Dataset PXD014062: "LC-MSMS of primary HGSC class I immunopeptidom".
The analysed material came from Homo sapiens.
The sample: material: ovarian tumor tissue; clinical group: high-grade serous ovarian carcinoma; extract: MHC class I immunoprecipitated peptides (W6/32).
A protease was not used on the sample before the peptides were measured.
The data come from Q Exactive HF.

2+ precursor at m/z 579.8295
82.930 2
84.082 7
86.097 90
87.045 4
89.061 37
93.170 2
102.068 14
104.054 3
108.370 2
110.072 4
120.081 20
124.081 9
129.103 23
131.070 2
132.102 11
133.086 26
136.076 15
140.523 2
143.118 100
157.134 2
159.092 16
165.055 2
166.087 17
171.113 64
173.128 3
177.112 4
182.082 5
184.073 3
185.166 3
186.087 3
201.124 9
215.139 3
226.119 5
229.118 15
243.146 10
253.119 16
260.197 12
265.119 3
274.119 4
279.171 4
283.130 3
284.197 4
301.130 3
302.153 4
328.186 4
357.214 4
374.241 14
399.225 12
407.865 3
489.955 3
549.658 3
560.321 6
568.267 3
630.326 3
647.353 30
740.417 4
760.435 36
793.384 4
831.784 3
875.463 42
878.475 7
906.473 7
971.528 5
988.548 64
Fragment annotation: 84.082 (imm K-NH3), 86.097 (imm L/I), 132.102 (y1), 143.118 (a2), 159.092 (imm W), 171.113 (b2), 173.128 (int LS-CO), 201.124 (int LS), 229.118 (int LD), 243.146 (int NK), 260.197 (y2), 274.119 (int SW), 284.197 (b3), 301.130 (int WN), 328.186 (int VLD), 357.214 (y3-NH3), 374.241 (y3), 399.225 (b4), 560.321 (y4), 630.326 (y5-NH3), 647.353 (y5), 760.435 (y6), 875.463 (y7), 971.528 (y8-NH3), 988.548 (y8)
ID: AVLDLSWNKL, 99%
Modified residues: none | Molecular formula: C54H87N13O15 | Theoretical neutral mass: 1157.6445 Da | Mass error: -0.0 ppm | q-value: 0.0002 | Precursor neutral mass: 1157.644 Da